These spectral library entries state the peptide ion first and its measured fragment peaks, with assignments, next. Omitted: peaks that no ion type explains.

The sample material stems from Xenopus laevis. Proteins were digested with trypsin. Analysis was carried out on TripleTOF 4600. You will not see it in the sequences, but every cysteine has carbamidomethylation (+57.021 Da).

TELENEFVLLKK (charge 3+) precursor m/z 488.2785
203.104 24 a2
231.101 18 b2
275.206 11 y2
501.380 43 y4
560.326 24 y9^2
600.445 21 y5
607.859 8 y10-H2O^2
698.293 22 b6-H2O
716.309 16 b6
747.501 17 y6
972.594 11 y8-H2O
990.604 11 y8
1232.735 100 y10
1343.758 19 y11-H2O
Conf.: 99%